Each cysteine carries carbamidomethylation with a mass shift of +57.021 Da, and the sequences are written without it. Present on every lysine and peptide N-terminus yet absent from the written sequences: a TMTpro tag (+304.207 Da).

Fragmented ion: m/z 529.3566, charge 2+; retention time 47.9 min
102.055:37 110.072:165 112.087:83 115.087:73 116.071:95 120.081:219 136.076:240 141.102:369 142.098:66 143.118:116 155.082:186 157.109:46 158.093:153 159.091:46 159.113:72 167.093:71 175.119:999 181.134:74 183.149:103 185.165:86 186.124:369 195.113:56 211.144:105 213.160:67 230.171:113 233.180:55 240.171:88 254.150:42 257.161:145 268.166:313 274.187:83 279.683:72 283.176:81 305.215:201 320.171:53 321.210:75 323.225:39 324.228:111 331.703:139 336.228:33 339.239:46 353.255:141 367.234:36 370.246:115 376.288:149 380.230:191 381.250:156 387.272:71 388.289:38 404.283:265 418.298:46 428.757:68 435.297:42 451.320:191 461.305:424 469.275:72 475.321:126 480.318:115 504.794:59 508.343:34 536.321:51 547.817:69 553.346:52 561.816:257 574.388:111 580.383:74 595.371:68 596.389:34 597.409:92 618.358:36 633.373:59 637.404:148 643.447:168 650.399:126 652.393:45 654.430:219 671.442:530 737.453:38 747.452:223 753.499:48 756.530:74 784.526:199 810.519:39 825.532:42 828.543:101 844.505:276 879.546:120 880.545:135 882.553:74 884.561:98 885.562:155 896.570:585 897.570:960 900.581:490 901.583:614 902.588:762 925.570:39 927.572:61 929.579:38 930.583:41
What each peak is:
- R-17 immonium, 112.087
- y1-18, 157.109
- y1-17, 158.093
- y1, 175.119
- y2-17, 257.161
- int(GPL), 268.166
- y2, 274.187
- tag ion, 305.215
- int(PLL), 324.228
- y3-17, 370.246
- a1, 376.288
- int(GPLL), 381.250
- y3, 387.272
- b1, 404.283
- b2, 461.305
- y5-17, 580.383
- y5, 597.409
- y6-17, 637.404
- a4, 643.447
- y6, 654.430
- b4, 671.442
- a5, 756.530
- b5, 784.526
Top candidate: VGPLLVR (prob. 0.90)
Mods: only the fixed ones; Formula: C43[13C]7H89N11[15N]2O11; Calculated mass: 1056.6980 Da; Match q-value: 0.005; Precursor neutral mass: 1056.699 Da; Order not shown by the fragments: P3-L4

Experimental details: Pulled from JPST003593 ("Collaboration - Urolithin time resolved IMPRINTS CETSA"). Organism: Homo sapiens. The protease here was trypsin. Run on Q Exactive, fragmented with HCD.